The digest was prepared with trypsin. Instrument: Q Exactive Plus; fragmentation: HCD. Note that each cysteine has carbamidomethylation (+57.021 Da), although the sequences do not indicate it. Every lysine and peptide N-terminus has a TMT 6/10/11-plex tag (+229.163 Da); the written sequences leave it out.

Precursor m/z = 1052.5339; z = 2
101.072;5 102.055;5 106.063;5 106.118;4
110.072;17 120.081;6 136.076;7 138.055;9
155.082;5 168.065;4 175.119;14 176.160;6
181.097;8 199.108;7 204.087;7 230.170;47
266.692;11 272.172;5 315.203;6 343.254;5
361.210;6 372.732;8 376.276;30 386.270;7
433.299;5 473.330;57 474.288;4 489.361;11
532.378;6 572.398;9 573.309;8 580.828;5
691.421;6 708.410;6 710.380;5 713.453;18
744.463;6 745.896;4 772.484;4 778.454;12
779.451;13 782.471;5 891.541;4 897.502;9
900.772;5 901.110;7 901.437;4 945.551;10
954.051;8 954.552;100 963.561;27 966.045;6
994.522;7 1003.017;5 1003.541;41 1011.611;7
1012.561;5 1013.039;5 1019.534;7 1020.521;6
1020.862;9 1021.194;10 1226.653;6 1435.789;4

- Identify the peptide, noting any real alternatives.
  RLVDS[+79.9663]DGS[+79.9663]LAEVPK (99%)

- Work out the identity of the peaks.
  imm(E) = 102.055; intact tag = 230.170; y1 = 376.276; b1 = 386.270; y2 = 473.330; y3 = 572.398; b4 = 713.453; y5 = 772.484; b5-H3PO4 = 782.471; b6-H3PO4 = 897.502; parent-H3PO4^2+ = 1003.541; y8-H3PO4 = 1011.611

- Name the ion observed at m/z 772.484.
  The signal at m/z 772.484 is annotated y5: the last 5 residues (AEVPK), charge 1+.